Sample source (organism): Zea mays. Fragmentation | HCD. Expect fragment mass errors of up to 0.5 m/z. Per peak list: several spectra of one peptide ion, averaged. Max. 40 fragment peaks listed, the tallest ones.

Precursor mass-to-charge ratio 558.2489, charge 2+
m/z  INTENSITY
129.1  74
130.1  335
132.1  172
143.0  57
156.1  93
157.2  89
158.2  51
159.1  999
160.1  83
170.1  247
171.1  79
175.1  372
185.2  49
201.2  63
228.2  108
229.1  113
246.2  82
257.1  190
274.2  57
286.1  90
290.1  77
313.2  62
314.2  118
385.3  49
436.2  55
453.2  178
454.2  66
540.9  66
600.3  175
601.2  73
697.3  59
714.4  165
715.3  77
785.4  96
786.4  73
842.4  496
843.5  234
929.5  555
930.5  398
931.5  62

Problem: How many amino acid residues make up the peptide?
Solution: Length: 9 residues.

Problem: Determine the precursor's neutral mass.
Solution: The expression (m/z − 1.00728) × 2 evaluates to 1114.483 Da.

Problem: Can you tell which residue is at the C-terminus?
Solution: R = arginine.

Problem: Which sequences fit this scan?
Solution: WSGANFYDR
Conf.: almost certain

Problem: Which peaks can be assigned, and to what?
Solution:
175.1  y1+
290.1  y2+
453.2  y3+
600.3  y4+
714.4  y5+
785.4  y6+
842.4  y7+
929.5  y8+
274.2  b2+
436.2  y3-NH3+
697.3  y5-NH3+
257.1  b2-NH3+
313.2  b3-H2O+
314.2  b3-NH3+
246.2  a2+
454.2  y3+ iso1
601.2  y4+ iso1
715.3  y5+ iso1
843.5  y7+ iso1
930.5  y8+ iso1

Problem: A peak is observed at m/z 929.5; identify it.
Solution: The peak at m/z 929.5 is assigned to y8+, which represents the last 8 residues (SGANFYDR), charge 1+.

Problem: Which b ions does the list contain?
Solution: b2.